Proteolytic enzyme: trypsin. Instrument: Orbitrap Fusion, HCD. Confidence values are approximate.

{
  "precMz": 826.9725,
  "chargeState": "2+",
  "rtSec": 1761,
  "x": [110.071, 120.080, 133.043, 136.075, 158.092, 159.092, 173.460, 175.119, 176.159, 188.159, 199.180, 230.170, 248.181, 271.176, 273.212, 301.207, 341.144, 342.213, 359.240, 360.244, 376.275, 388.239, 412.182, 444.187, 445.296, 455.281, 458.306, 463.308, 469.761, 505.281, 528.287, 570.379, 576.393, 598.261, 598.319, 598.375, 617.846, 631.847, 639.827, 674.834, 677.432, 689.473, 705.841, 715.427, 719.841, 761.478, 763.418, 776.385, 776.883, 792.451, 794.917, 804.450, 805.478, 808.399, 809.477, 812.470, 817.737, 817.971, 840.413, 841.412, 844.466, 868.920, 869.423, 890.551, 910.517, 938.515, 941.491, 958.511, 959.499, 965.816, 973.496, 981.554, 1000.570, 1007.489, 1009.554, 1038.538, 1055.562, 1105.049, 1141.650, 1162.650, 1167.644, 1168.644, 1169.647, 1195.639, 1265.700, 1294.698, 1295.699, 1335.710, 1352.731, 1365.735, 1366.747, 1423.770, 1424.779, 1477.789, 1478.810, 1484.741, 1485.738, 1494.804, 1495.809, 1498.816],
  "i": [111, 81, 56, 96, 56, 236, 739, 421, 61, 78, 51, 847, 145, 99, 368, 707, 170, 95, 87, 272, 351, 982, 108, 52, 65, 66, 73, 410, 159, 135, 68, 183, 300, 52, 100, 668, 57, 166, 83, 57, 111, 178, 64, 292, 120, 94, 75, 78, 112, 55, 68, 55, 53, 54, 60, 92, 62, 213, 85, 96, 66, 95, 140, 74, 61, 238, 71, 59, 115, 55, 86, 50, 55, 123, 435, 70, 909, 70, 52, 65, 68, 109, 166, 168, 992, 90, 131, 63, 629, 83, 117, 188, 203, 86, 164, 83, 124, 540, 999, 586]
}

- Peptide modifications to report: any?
  Yes, the peptide carries a TMT 6/10/11-plex tag on the N-terminus.

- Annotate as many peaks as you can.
    175.119 y1
  359.240 y3
  458.306 y4
  715.427 y6
  844.466 y7
  958.511 y8
  1055.562 y9
  528.287 y9++
  1168.644 y10
  1265.700 y11
  1352.731 y12
  301.207 b1
  388.239 b2
  598.375 b4
  809.477 b6
  938.515 b7
  1009.554 b8
  1195.639 b9
  1294.698 b10
  1365.735 b11
  1478.810 b12
  158.092 y1-NH3
  271.176 y2-NH3
  342.213 y3-NH3
  941.491 y8-NH3
  1038.538 y9-NH3
  1335.710 y12-NH3
  792.451 b6-NH3
  273.212 a1
  360.244 a2
  570.379 a4
  910.517 a7
  981.554 a8
  817.971 prec-H2O++
  341.144 PNE internal
  412.182 PNEA internal
  598.261 PNEAW internal
  159.092 immonium W
  230.170 intact tag
  1295.699 b10 isotope
  1366.747 b11 isotope

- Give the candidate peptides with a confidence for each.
  (tmt)-ASPLPNEAWVALR (prob. 0.99)

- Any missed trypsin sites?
  None.

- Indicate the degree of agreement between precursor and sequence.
  With a calculated m/z of 826.9697, the error comes to +3.4 ppm.

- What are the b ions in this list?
  b1, b2, b4, b6, b7, b8, b9, b10, b11 and b12.

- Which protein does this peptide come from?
  F-box/LRR-repeat protein 8 (FBXL8, Q96CD0), residues 234 to 246.